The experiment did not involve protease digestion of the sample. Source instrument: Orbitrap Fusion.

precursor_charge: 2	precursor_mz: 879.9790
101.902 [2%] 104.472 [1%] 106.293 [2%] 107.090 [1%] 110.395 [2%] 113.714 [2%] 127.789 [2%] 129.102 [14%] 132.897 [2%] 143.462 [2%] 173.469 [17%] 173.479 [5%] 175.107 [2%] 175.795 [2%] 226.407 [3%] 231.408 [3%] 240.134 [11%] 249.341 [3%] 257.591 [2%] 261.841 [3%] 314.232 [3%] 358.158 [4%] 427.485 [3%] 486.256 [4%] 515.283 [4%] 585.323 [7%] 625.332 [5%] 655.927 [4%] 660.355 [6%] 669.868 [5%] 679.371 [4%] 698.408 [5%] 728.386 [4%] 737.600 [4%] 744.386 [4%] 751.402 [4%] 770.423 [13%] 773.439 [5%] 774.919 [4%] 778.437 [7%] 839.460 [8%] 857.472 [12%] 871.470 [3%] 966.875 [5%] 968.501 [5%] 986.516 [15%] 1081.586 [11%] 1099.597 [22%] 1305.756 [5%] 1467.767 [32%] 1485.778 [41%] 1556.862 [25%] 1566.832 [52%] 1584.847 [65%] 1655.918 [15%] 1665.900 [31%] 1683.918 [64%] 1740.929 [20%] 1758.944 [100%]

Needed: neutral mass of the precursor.
1757.943 Da = 2 × (m/z − 1.00728).

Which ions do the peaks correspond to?
175.107,y2
660.355,y6
773.439,y7
751.402,y13++
515.283,b4
744.386,b6
857.472,b7
986.516,b8
1099.597,b9
1485.778,b12
1584.847,b13
1683.918,b14
240.134,b2-H2O
625.332,b5-H2O
839.460,b7-H2O
968.501,b8-H2O
1081.586,b9-H2O
669.868,b11-H2O++
1467.767,b12-H2O
1566.832,b13-H2O
1665.900,b14-H2O
1655.918,a14
871.470,prec-NH3++
1758.944,prec
358.158,EEV internal
486.256,KEEV internal

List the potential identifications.
EKKEQTIEIKEEVVG
Confidence: firm

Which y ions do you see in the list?
y2, y6, y7 and y13.

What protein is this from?
B-lymphocyte antigen CD20 (MS4A1, P11836), residues 234 to 248.

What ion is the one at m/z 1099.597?
Peak m/z 1099.597 -> b9: the first 9 residues (EKKEQTIEI), charge 1+.